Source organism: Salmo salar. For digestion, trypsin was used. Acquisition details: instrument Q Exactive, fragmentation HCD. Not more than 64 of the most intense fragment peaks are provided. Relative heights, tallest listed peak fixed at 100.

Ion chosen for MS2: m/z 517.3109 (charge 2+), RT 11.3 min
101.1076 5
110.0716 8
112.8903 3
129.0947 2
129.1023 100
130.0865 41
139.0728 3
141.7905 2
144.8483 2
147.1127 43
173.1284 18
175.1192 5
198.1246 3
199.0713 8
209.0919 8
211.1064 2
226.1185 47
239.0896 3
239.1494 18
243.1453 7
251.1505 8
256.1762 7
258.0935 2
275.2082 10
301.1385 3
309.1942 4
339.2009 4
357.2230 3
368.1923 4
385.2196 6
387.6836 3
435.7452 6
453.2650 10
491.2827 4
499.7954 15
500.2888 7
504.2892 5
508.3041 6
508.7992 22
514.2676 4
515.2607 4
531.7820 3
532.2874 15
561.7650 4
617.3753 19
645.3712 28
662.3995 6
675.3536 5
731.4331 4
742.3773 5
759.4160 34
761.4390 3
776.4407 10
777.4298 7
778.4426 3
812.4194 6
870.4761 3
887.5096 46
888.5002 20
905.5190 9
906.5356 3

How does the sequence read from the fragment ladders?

From precursor m/z 517.3109 and charge 2+, the neutral mass comes to 1032.607 Da.

y series, C-terminal residue first, counted from water plus a proton (19.018):
y1 147.1127: +128.0949 = K
y2 275.2082: +128.0955 = K
y? 778.4426: +503.2344 = a gap, not read here
Remainder from the last y ion to MH+: 255.17 = a mass that would fit R + V

b series, reading in from the N-terminus, initial value a proton (1.007):
b2 256.1762: +255.1689 = a mass that would fit R + V
b3 385.2196: +129.0434 = E
b4 532.2874: +147.0678 = F
b5 645.3712: +113.0838 = L/I
b6 759.4160: +114.0448 = N
b7 887.5096: +128.0936 = K
From the end of the b ladder to the whole peptide (MH+, less water): 128.09 = K

Combined: <255.1689>EFLNKK. These steps give only the mass of each gap. I and L are not distinguished.

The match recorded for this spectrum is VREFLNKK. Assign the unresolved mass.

255.1689 = VR (calculated 255.170)
Total: 1032.608 Da calculated, 1032.607 Da from the precursor.

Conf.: 99%
Matched peaks:
| m/z | ion |
|---|---|
| 129.10 | y1-H2O |
| 887.51 | b7 |
| 147.11 | y1 |
| 130.09 | y1-NH3 |
| 759.42 | b6 |
| 645.37 | b5 |
| 508.80 | prec-NH3²⁺ |
| 617.38 | a5 |
| 239.15 | b2-NH3 |
| 532.29 | b4 |
| 275.21 | y2 |
| 256.18 | b2 |
| 243.15 | int NK |
| 508.30 | prec-H2O²⁺ |
| 385.22 | b3 |
| 435.75 | b7-NH3²⁺ |
| 504.29 | a4 |
| 101.11 | imm(K) |
| 368.19 | b3-NH3 |
| 515.26 | b4-NH3 |
| 870.48 | b7-NH3 |
| 357.22 | a3 |
| 778.44 | y6 |